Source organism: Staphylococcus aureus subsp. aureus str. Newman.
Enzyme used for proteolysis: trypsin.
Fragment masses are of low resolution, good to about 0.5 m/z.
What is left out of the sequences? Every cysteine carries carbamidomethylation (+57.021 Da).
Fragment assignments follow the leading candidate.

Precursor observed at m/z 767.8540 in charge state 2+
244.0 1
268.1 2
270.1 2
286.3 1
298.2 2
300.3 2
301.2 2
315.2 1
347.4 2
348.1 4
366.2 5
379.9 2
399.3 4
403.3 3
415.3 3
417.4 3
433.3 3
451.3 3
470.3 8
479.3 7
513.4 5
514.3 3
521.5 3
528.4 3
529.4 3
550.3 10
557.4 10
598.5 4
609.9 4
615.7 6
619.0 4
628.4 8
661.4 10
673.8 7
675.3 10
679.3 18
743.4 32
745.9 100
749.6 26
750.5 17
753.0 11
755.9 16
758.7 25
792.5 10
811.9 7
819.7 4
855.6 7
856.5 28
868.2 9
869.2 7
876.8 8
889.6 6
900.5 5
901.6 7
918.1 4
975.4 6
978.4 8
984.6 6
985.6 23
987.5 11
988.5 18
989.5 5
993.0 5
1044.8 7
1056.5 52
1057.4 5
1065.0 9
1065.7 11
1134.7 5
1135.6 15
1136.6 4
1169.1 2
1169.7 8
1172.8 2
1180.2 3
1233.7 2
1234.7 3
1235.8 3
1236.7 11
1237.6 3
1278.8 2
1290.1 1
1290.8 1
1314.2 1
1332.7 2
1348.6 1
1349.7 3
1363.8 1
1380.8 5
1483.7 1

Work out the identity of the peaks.
* 348.1 = b3-H2O
* 366.2 = b3
* 451.3 = a4
* 470.3 = y4
* 479.3 = b4
* 550.3 = b5
* 557.4 = y5
* 628.4 = y6
* 661.4 = b6-H2O
* 679.3 = b6
* 743.4 = y7
* 758.7 = p-H2O 2+
* 792.5 = b7
* 856.5 = y8
* 978.4 = b9
* 985.6 = y9
* 1056.5 = y10
* 1057.4 = y10 iso1
* 1065.7 = b10
* 1169.7 = y11
* 1233.7 = b12-H2O

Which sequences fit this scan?
DSYIAEIDASDAEK[+8.0142]
Estimated probability: 99%
Close rivals: n/a

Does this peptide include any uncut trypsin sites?
Zero.

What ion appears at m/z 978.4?
Ion b9 is the peak at m/z 978.4: the first 9 residues (DSYIAEIDA), charge 1+.